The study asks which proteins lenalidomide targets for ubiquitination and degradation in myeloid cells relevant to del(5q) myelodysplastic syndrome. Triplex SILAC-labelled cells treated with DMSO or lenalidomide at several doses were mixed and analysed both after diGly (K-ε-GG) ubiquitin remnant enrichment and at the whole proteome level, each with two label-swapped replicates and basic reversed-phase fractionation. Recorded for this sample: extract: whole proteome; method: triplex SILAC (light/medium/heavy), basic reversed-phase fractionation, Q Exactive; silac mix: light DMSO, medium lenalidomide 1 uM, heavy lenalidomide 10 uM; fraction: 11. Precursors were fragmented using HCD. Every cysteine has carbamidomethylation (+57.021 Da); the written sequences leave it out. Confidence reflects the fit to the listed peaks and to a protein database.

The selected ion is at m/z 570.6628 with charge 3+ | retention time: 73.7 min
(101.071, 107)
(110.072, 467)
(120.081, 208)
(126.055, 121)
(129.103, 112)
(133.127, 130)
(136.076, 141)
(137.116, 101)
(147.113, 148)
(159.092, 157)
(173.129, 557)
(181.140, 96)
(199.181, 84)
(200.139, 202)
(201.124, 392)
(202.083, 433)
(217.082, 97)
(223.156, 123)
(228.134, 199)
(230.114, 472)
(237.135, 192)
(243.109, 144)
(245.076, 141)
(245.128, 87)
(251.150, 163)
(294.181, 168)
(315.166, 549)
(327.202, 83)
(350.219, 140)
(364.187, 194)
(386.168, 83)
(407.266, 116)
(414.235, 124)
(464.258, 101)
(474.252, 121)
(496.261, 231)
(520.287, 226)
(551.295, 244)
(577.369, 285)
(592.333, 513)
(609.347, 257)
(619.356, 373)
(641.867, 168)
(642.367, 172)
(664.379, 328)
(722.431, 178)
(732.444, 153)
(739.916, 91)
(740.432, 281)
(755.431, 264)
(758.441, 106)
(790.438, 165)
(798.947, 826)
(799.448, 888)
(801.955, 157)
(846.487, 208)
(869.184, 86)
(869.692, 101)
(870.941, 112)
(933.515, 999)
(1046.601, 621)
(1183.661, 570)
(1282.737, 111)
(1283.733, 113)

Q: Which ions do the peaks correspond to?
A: 364.19 is y3 +PFT; 520.29 is y4 +R; 619.36 is y5 +V; 732.44 is y6 +L; 846.49 is y7 +N; 933.52 is y8 +S; 1046.60 is y9 +I; 1183.66 is y10 +H; 592.33 is y10^2; 1282.74 is y11 +V; 641.87 is y11^2; 755.43 is y13^2 +NI; 798.95 is y14^2 +S; 201.12 is b2 +IS; 315.17 is b3 +N; 664.38 is b6 +IVH; 722.43 is b13^2; 790.44 is y14-NH3^2; 173.13 is a2; 200.14 is NI-CO internal; 202.08 is SN internal; 223.16 is HI-CO internal; 228.13 is NI internal; 237.14 is VH internal; 245.13 is PF internal; 251.15 is HI internal; 327.20 is NIV internal; 350.22 is IVH internal; 414.24 is SNIV internal; 464.26 is NIVH internal; 110.07 is immonium H; 120.08 is immonium F; 642.37 is y11^2 13C; 799.45 is y14^2 13C; 1283.73 is y11 13C

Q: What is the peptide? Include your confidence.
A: ISNIVHISNLVRPFT
Confidence in the match: 0.99

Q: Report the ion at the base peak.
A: Peak at m/z 933.515, assigned y8: the last 8 residues (SNLVRPFT), charge 1+.

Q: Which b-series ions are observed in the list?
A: b2, b3, b6 and b13.